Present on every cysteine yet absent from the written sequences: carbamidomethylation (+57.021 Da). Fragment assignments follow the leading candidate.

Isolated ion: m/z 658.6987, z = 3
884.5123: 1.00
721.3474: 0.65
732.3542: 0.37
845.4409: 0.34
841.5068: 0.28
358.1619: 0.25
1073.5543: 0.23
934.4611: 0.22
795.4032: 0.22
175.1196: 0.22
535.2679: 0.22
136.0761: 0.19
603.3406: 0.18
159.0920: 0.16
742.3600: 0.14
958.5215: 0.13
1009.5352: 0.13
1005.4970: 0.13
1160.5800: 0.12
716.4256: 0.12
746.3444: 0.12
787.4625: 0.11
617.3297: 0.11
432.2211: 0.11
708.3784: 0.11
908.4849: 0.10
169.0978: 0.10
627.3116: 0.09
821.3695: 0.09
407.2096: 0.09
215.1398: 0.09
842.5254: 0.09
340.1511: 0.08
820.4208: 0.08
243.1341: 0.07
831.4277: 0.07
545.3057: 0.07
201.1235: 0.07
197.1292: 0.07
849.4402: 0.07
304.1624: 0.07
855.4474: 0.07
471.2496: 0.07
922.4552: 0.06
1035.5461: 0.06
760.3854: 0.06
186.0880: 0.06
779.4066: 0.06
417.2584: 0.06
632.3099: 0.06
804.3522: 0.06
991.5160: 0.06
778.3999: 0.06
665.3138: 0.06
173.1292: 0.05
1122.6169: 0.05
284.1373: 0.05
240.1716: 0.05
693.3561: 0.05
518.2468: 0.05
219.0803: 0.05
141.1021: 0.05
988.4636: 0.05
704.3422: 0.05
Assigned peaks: Imm-W at 159.0920; a2 at 173.1292; y1 at 175.1196; b2 at 201.1235; y3 at 417.2584; y4 at 603.3406; b6 at 665.3138; y5 at 716.4256; b7-H2O at 760.3854; b7 at 778.3999; y6 at 787.4625; b8-H2O at 831.4277; b8 at 849.4402; y7 at 884.5123; b10-NH3 at 1073.5543
Putative peptide: VTTFTDLAQLPALWK[Carbamyl]AR 90%
Mods: carbamylation on K15 | Calculated mass: 1973.0734 Da | Error: +0.4 ppm | Explained intensity: 30% | Observed mass: 1973.074 Da | Order not shown by the fragments: V1-T2, T3-D6, Q9-L10, K15-A16

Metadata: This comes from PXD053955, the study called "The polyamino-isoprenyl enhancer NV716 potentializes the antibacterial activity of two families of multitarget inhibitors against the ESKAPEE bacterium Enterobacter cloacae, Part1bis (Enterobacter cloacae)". Sample: Enterobacter cloacae. Recorded for this sample: strain: ATCC 23355; material: cell lysate; extract: streptavidin enrichment of click-labelled proteins. Protein digestion was performed with trypsin. MS/MS acquired on Q Exactive Plus. Processing: isotope clusters collapsed and converted to charge 1; other peaks left as measured.